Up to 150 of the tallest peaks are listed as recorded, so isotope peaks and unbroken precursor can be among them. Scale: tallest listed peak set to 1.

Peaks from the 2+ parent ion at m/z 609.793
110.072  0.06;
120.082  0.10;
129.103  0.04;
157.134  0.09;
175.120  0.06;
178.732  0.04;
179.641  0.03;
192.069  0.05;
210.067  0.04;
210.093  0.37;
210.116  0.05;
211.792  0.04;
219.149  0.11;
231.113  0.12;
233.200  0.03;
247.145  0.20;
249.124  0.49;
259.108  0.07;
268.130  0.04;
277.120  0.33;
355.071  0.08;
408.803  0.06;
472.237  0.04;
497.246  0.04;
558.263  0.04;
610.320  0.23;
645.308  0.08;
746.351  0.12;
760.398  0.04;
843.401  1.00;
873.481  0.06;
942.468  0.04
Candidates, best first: {"EFVPTSGYYR": "very strong"}
Elemental formula: C57H79N13O17; Monoisotopic mass: 1217.5717 Da; Bonds covered: 6 of 9; Taxon: Bacillus subtilis; Neutral mass: 1217.571 Da; Termini: one end was not made by the enzyme; Residues whose order the peaks leave open: E1-F2, G7-Y9
Identified fragments:
- y1 +R, 175.120
- y4 +GYY, 558.263
- y5 +S, 645.308
- y6 +T, 746.351
- y7 +P, 843.401
- y8 +V, 942.468
- b2 +EF, 277.120
- b2-H2O, 259.108
- a2, 249.124
- int FV-CO, 219.149
- int FV, 247.145
- imm(F), 120.082

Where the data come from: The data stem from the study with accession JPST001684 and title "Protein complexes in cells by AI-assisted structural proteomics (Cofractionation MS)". Taxon: Bacillus subtilis subsp. subtilis str. 168. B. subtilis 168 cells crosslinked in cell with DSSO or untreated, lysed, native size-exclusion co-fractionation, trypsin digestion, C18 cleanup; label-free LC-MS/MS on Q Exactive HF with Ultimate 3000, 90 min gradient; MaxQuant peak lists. Sample conditions: strain: 168. Peptides were generated by digestion with trypsin.